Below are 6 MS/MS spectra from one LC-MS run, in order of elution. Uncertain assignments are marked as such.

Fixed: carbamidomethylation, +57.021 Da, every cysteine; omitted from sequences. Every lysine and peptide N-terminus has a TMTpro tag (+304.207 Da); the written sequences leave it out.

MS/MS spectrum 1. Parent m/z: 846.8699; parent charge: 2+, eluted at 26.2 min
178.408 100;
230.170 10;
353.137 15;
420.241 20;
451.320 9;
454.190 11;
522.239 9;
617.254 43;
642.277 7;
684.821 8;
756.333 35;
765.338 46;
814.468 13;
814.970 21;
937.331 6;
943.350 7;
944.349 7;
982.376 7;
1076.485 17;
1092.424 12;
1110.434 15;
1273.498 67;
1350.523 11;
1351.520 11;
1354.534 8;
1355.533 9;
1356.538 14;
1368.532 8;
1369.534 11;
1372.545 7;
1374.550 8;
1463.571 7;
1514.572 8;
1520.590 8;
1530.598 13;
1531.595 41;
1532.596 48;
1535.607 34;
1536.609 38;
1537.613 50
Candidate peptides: no peptide assigned

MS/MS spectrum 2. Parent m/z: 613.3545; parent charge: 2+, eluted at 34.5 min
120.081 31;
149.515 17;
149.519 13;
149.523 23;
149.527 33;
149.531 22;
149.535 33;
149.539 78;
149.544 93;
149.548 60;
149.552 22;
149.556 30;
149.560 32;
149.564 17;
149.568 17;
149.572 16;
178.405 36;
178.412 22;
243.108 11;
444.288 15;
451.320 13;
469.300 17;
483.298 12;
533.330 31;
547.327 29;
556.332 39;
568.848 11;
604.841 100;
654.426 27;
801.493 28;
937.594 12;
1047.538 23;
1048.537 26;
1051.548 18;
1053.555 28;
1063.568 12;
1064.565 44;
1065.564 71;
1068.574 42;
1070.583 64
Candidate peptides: no confident match

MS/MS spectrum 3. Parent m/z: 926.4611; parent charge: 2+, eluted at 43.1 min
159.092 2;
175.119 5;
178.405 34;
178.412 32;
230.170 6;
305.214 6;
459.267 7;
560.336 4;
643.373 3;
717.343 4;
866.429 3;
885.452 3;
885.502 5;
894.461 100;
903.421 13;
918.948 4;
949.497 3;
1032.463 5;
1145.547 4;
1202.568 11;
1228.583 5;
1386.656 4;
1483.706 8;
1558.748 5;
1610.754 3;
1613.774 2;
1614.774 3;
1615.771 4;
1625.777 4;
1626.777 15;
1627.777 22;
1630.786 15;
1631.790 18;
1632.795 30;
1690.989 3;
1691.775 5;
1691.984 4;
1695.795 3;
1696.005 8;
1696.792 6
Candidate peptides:
- PGTM[+15.9949]IEWGNNWAR - fairly high, 90%
Ions assigned:
immonium W: 159.092
y1: 175.119
tag ion: 305.214
b3: 560.336
b4-CH4SO: 643.373
y6: 717.343
b6-CH4SO: 885.502
prec-CH4SO^2+: 894.461
y7: 903.421
b6: 949.497
y8: 1032.463
y9: 1145.547
y10-CH4SO: 1228.583
y12-CH4SO: 1386.656

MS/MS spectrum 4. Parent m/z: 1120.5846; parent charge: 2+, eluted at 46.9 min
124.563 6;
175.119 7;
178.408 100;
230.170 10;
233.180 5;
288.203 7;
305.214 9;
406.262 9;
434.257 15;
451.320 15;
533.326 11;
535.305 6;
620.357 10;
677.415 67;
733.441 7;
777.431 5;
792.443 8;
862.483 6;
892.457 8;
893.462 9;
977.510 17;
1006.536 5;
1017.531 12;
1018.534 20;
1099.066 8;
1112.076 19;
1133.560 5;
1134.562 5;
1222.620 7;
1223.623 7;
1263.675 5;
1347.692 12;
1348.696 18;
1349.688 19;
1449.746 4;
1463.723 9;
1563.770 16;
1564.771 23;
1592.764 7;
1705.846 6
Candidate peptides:
- EVSIEDTGVDVDPEK - fairly high, 90%
Ions assigned:
tag ion: 305.214
a1: 406.262
b1: 434.257
y1: 451.320
b2: 533.326
b3: 620.357
y3: 677.415
b4: 733.441
y4: 792.443
b5: 862.483
b6: 977.510
y6: 1006.536
prec-NH3^2+: 1112.076
y9: 1263.675
b12: 1563.770
b12 iso1: 1564.771

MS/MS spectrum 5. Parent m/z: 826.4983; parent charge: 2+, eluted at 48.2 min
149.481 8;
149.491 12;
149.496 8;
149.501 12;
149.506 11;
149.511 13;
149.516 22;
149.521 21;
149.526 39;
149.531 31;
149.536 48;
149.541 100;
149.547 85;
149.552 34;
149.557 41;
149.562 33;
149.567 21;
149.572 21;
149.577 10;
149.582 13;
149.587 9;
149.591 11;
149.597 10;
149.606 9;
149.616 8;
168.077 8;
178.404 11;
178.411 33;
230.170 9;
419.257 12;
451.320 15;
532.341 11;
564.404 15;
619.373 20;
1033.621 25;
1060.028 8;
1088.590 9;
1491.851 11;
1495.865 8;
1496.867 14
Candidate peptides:
- NLSPGSIDLK - medium, 80%
Ions assigned:
b1: 419.257
y1: 451.320
b2: 532.341
y2: 564.404
b3: 619.373
y7: 1033.621
b8: 1088.590

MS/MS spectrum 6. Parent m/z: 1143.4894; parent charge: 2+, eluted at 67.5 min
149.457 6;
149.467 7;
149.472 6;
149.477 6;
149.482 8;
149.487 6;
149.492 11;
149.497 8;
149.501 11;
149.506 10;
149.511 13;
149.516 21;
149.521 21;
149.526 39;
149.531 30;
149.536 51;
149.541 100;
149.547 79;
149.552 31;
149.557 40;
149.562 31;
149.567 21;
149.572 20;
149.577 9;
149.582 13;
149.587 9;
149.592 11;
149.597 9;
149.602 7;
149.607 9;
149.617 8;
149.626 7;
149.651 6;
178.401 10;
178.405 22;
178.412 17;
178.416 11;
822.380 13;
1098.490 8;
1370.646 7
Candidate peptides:
- SGEEDFESLASQFSDCSS - low, 60%
Ions assigned:
b5: 822.380
b7: 1098.490

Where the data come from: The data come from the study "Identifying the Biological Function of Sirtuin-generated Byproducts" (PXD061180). Organism(s): Homo sapiens. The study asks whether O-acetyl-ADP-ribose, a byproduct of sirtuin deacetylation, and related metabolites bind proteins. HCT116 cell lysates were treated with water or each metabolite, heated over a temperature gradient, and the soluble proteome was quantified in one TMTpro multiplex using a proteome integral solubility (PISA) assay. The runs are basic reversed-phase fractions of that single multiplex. Recorded for this sample: strain: HCT116; material: cell lysate; extract: soluble fraction after 48-58 °C heat gradient; multiplexed treatments: water control, O-acetyl-ADP-ribose, ADP-ribose, nicotinamide, NAD, AMP (1 mM each). Digestion of the proteins employed trypsin. Mass spectrometer Orbitrap Fusion Lumos, fragmentation HCD.